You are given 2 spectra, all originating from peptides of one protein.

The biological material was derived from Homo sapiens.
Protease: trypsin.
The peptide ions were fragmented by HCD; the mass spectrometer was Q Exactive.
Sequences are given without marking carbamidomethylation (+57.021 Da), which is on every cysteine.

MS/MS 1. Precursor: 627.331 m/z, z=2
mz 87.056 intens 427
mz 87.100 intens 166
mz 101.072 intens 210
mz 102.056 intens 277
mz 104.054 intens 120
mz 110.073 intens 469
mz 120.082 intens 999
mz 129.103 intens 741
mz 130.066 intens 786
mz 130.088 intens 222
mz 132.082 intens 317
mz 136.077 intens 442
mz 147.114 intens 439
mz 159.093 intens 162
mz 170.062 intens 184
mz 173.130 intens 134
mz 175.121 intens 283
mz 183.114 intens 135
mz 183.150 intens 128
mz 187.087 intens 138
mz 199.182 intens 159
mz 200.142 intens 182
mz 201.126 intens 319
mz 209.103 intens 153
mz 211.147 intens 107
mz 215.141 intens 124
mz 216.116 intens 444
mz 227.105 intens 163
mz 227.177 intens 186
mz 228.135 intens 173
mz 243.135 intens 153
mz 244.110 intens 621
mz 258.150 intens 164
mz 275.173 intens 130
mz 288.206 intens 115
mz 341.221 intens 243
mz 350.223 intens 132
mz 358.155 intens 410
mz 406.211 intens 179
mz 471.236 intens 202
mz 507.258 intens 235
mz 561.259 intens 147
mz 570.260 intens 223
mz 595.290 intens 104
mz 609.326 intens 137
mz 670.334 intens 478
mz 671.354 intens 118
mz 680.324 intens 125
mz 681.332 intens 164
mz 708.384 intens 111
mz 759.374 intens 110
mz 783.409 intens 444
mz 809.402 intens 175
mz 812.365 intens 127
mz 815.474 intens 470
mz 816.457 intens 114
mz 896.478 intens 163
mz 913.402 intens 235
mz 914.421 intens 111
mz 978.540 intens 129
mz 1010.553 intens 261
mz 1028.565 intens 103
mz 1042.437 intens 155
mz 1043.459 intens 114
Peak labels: 147.114 (y1 +K); 275.173 (y2 +Q); 406.211 (y3 +M); 507.258 (y4 +T); 670.334 (y5 +Y); 783.409 (y6 +I); 896.478 (y7 +L); 1010.553 (y8 +N); 244.110 (b2 +GW); 358.155 (b3 +N); 471.236 (b4 +L); 129.103 (y1-H2O); 130.088 (y1-NH3); 258.150 (y2-NH3); 216.116 (a2); 341.221 (int(NLI)); 87.056 (imm. N); 101.072 (imm. Q); 104.054 (imm. M); 136.077 (imm. Y); 159.093 (imm. W)
Proposed sequence: GWNLIYTMQK [near certain, 99%]

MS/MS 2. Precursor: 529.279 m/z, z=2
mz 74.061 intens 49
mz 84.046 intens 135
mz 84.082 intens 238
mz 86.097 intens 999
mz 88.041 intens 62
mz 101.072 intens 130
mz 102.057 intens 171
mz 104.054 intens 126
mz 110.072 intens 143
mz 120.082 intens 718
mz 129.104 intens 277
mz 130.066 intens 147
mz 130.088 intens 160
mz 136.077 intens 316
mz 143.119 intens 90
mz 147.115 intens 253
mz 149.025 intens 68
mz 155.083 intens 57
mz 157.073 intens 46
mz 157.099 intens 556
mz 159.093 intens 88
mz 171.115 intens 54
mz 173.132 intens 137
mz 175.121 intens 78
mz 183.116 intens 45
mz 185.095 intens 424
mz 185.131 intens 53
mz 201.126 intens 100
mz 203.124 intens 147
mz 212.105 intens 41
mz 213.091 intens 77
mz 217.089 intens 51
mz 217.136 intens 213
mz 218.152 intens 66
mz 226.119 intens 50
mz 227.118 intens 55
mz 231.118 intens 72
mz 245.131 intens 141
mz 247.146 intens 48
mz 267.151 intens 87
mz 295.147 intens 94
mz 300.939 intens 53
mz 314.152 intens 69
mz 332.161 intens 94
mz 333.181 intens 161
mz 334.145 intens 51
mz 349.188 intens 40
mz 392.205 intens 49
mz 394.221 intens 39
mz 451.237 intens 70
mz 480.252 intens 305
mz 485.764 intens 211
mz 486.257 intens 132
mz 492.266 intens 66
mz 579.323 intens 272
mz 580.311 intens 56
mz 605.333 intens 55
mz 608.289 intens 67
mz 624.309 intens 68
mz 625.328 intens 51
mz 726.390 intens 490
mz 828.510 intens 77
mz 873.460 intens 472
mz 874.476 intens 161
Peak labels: 147.115 (y1 +K); 333.181 (y3 +GE); 480.252 (y4 +F); 579.323 (y5 +V); 726.390 (y6 +F); 873.460 (y7 +F); 485.764 (y8 2+ +P); 185.095 (b2 +SP); 332.161 (b3 +F); 129.104 (y1-H2O); 130.088 (y1-NH3); 314.152 (b3-H2O); 157.099 (a2); 217.136 (int(PF-CO)); 245.131 (int(PF)); 247.146 (int(FV)); 267.151 (int(FF-CO)); 295.147 (int(FF)); 334.145 (int(FGE)); 392.205 (int(PFF)); 451.237 (int(FVFG)); 84.046 (imm. E-H2O); 84.082 (imm. K-NH3); 102.057 (imm. E); 120.082 (imm. F)
Proposed sequence: SPFFVFGEK [near certain, 99%]

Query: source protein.
ATP-dependent RNA helicase A (DHX9, Q08211).

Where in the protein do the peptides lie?
GWNLIYTMQK (659-668), SPFFVFGEK (1040-1048).

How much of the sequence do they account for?
Coverage by residue: 19 of 1270 (1%).